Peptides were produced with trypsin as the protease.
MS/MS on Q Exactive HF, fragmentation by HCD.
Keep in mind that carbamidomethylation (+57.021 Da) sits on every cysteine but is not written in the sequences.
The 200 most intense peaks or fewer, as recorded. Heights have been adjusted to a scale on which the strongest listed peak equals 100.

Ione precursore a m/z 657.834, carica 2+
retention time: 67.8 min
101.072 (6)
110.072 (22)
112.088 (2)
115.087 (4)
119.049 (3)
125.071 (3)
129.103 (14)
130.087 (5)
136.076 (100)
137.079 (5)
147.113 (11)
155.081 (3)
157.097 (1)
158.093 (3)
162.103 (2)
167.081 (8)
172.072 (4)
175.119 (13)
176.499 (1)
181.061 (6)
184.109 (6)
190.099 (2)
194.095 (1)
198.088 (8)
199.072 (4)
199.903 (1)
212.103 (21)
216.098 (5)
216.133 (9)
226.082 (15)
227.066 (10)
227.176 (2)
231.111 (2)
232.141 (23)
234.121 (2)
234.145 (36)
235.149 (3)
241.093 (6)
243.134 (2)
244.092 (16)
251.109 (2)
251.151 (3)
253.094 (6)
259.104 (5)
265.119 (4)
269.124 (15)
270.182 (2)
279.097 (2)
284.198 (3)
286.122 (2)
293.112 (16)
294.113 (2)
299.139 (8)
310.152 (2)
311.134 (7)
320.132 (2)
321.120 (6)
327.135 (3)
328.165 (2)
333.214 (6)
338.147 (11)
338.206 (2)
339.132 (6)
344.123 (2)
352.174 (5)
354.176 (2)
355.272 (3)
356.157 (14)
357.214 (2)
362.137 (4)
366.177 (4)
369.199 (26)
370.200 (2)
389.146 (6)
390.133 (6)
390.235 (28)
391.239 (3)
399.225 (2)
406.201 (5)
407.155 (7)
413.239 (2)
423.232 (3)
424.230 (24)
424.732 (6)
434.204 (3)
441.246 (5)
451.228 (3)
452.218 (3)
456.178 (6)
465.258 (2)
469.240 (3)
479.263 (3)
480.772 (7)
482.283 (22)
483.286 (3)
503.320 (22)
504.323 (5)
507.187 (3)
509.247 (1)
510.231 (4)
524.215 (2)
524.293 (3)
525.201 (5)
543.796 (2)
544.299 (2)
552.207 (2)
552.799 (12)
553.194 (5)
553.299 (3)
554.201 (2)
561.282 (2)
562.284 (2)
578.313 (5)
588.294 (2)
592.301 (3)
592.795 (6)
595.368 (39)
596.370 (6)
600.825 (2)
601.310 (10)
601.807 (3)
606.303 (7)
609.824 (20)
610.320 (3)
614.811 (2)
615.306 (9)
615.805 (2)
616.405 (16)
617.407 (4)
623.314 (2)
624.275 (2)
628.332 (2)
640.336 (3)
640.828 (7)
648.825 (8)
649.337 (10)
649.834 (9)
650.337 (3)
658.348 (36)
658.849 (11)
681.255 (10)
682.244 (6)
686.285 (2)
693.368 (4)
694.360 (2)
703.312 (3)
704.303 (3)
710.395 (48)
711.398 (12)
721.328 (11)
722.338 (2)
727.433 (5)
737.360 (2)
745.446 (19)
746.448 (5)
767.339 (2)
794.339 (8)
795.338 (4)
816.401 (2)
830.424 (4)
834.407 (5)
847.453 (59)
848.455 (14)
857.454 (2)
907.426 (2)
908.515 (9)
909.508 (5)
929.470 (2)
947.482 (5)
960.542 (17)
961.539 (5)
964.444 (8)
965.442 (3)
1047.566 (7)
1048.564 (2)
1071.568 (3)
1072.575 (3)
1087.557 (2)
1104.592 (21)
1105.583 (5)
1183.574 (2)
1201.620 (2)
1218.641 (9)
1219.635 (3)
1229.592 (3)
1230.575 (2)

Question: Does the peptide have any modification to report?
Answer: No, none.

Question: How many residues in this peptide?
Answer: 11 residues long.

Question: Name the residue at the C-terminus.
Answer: K = lysine.

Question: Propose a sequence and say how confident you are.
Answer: QDYYEILGVSK - 0.99

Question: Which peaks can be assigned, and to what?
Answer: 147.11 is y(1); 234.15 is y(2); 333.21 is y(3); 390.24 is y(4); 503.32 is y(5); 616.41 is y(6); 745.45 is y(7); 908.52 is y(8); 1071.57 is y(9); 244.09 is b(2); 407.16 is b(3); 129.10 is y(1)-H2O; 130.09 is y(1)-NH3; 216.13 is y(2)-H2O; 727.43 is y(7)-H2O; 226.08 is b(2)-H2O; 227.07 is b(2)-NH3; 389.15 is b(3)-H2O; 390.13 is b(3)-NH3; 552.21 is b(4)-H2O; 553.19 is b(4)-NH3; 681.26 is b(5)-H2O; 794.34 is b(6)-H2O; 907.43 is b(7)-H2O; 964.44 is b(8)-H2O; 101.07 is a(1); 216.10 is a(2); 648.83 is precursor-H2O^2; 270.18 is internal-LGV; 284.20 is internal-ILG; 357.21 is internal-LGVS; 413.24 is internal-EILG; 456.18 is internal-YYE; 136.08 is immonium Y; 137.08 is immonium Y isotope; 235.15 is y(2) isotope; 391.24 is y(4) isotope; 504.32 is y(5) isotope; 554.20 is b(4)-NH3 isotope; 617.41 is y(6) isotope; 746.45 is y(7) isotope; 795.34 is b(6)-H2O isotope; 965.44 is b(8)-H2O isotope; 1072.58 is y(9) isotope

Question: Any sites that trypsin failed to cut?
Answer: It has none.

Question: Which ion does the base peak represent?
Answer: The signal at m/z 136.076 is annotated immonium Y: the immonium ion of tyrosine.